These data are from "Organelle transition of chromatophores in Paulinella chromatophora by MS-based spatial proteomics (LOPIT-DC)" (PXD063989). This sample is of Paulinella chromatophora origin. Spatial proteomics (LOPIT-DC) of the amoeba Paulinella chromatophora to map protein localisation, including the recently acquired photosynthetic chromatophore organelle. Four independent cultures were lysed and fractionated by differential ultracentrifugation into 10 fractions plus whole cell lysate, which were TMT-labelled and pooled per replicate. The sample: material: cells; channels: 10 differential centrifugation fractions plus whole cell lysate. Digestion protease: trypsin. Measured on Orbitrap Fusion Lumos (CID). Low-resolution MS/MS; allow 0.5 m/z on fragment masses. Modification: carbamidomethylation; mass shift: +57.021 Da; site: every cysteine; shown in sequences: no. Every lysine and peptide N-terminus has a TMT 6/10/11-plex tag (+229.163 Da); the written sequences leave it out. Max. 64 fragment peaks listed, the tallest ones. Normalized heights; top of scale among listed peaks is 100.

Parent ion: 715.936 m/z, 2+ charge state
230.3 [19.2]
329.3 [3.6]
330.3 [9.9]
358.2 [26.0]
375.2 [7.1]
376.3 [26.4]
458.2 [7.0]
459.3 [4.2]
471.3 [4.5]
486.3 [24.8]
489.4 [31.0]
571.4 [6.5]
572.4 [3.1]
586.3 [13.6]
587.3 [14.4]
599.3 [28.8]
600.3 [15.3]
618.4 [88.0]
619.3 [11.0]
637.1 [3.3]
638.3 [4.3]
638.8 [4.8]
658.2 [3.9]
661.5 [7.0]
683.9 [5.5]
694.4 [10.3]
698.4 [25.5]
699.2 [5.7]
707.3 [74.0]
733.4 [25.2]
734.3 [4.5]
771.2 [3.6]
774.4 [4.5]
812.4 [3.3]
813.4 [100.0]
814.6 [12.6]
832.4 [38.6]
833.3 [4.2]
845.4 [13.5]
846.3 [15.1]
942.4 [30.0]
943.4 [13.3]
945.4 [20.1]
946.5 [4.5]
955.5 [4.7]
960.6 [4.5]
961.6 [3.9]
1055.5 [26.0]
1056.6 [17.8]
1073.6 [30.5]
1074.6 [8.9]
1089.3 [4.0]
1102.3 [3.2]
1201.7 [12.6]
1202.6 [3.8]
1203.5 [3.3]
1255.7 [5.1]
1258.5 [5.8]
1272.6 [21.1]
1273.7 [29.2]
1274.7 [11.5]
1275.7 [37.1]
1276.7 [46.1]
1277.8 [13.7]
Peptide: QQIVDELK
Certainty: 99%
Not ruled out: none found
Modified residues: only the fixed ones
Intensity explained: 63%
Backbone bonds with an ion: 7 of 7
Fragment assignments:
a1: 330.3
b1: 358.2
y1: 376.3
a2: 458.2
y2-18: 471.3
b2: 486.3
y2: 489.4
a3: 571.4
b3: 599.3
y3: 618.4
y3 iso1: 619.3
b4: 698.4
precursor-18^2+: 707.3
y4: 733.4
y4 iso1: 734.3
b5: 813.4
b5 iso1: 814.6
y5: 832.4
y5 iso1: 833.3
b6: 942.4
b6 iso1: 943.4
y6: 945.4
y6 iso1: 946.5
b7: 1055.5
y7: 1073.6
y7 iso1: 1074.6